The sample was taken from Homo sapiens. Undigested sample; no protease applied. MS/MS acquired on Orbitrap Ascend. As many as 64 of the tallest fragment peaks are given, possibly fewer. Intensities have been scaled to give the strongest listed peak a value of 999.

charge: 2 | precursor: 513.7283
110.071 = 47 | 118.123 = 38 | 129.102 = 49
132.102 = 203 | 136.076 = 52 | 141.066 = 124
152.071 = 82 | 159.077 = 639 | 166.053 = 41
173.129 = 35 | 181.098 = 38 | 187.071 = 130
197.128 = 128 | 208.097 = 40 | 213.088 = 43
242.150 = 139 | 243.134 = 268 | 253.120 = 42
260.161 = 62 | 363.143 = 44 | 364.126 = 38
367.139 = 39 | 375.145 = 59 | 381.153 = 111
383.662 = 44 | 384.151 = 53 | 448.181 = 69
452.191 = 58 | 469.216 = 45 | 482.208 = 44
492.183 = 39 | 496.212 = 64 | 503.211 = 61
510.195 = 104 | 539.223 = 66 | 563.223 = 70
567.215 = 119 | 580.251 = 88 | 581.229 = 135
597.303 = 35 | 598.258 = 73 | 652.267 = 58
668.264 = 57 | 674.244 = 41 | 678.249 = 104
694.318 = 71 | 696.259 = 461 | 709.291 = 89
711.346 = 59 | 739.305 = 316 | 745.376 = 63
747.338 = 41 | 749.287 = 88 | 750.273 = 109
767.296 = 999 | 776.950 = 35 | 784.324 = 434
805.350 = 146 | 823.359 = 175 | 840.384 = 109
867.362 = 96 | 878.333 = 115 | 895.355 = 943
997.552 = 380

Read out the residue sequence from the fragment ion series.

Precursor m/z = 513.7283, charge = 2+, neutral mass = 1025.442 Da.

y ladder (C-terminus first), start = water + proton (19.018):
y1 132.102: +113.084 = L/I
y2 260.161: +128.059 = Q
y? 597.303: +337.142 = an open gap
y? 711.346: +114.043 = N
y? 840.384: +129.038 = E
Last y -> MH+ (whole peptide): 186.07 = possibly W, or A + D, or E + G

With a proton (1.007) as the starting point, the b ladder from the N-terminus reads:
b? 187.071: +186.064 = possibly W, or A + D, or E + G
b? 567.215: +380.144 = an open gap
b? 696.259: +129.044 = E
b? 767.296: +71.037 = A
b? 895.355: +128.059 = Q
Taking water and the last b ion from MH+ leaves 113.08 = L/I

Joining the ladders at b 567.215 and y 597.303: 137.06 = H

Combined: [186.064]ENHEAQL. These steps give only the mass of each gap. I and L are not distinguished.

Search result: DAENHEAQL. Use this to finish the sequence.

The gap of 186.064 is DA, calculated 186.064.
Total: 1025.441 Da calculated, 1025.442 Da from the precursor.

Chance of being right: 0.99
Assigned peaks:
b7 767.296
b8 895.355
a2 159.077
b6 696.259
a7 739.305
y2-NH3 243.134
y1 132.102
y7-NH3 823.359
y2-H2O 242.150
b2 187.071
b5 567.215
b8-NH3 878.333
int ENH 381.153
b7-NH3 750.273
y7 840.384
int ENHE 510.195
b6-H2O 678.249
a8 867.362
b7-H2O 749.287
y6-NH3 694.318
b8++ 448.181
a5 539.223
y2 260.161
b7-H2O++ 375.145
y6 711.346
int AENH 452.191
a6 668.264
b7++ 384.151
imm. H 110.071
int ENH-H2O 363.143
y5 597.303